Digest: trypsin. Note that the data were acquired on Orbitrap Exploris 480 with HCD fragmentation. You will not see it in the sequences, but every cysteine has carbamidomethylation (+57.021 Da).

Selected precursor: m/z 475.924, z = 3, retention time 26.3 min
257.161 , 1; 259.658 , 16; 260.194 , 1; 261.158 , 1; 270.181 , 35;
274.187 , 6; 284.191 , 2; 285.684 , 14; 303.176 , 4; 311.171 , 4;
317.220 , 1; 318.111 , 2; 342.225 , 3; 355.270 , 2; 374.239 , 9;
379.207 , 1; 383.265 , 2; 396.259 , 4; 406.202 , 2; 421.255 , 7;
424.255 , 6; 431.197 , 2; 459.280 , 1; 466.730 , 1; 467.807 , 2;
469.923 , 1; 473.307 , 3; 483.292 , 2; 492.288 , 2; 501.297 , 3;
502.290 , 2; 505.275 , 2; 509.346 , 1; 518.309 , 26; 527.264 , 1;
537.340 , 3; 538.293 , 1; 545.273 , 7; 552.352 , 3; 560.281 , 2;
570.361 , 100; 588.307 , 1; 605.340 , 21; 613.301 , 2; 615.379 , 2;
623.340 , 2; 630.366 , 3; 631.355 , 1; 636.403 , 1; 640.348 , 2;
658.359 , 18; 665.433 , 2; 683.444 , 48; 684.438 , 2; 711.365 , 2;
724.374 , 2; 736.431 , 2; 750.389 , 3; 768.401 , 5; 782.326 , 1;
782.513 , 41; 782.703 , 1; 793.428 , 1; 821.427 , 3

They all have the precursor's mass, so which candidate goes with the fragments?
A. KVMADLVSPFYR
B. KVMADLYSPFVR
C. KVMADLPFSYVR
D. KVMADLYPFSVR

Option B.

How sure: high
What each peak is:
274.187: y2
421.255: y3
518.309: y4
259.658: y4++
605.340: y5
303.176: y5++
768.401: y6
545.273: b5
658.359: b6
821.427: b7
257.161: y2-NH3
750.389: y6-H2O
527.264: b5-H2O
640.348: b6-H2O
630.366: a6
793.428: a7
469.923: prec-H2O+++
318.111: internal MAD
431.197: internal MADL
Likely also present: GLVLPVGGIK/2 at m/z 476.81, with y2 260.194, b3 270.181, y3 317.220, y4 374.239, b4 383.265, y5 473.307, y6 570.361, y7 683.444, y8 782.513